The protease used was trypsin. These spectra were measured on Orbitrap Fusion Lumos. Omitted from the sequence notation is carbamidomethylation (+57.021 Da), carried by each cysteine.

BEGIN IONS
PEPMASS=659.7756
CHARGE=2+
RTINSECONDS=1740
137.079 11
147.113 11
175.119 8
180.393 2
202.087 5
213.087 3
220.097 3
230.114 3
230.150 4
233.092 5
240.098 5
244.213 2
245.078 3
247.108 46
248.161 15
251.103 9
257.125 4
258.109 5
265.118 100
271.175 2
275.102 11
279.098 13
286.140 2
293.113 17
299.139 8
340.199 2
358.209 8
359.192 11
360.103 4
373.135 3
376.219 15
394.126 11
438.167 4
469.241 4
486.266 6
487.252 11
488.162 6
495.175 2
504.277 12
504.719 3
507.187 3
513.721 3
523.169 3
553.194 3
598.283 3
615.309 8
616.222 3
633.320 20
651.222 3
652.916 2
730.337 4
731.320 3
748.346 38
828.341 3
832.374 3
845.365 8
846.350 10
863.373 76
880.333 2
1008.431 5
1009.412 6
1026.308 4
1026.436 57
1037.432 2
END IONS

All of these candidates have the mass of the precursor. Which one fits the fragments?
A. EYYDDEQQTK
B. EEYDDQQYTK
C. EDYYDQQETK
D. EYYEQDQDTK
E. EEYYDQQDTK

A - EYYDDEQQTK.

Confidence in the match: near certain, 99%
Marked peaks:
m/z 147.113: y1
m/z 248.161: y2
m/z 376.219: y3
m/z 504.277: y4
m/z 633.320: y5
m/z 748.346: y6
m/z 863.373: y7
m/z 1026.436: y8
m/z 513.721: y8^2
m/z 293.113: b2
m/z 230.150: y2-18
m/z 358.209: y3-18
m/z 359.192: y3-17
m/z 486.266: y4-18
m/z 487.252: y4-17
m/z 615.309: y5-18
m/z 730.337: y6-18
m/z 731.320: y6-17
m/z 845.365: y7-18
m/z 846.350: y7-17
m/z 1008.431: y8-18
m/z 1009.412: y8-17
m/z 504.719: y8-18^2
m/z 275.102: b2-18
m/z 438.167: b3-18
m/z 553.194: b4-18
m/z 265.118: a2
m/z 230.114: int. QT
m/z 240.098: int. EQ-18
m/z 245.078: int. DE
m/z 251.103: int. YD-28
m/z 257.125: int. QQ
m/z 258.109: int. EQ
m/z 279.098: int. YD
m/z 360.103: int. DDE
m/z 373.135: int. DEQ
m/z 394.126: int. YDD
m/z 488.162: int. DDEQ
m/z 523.169: int. YDDE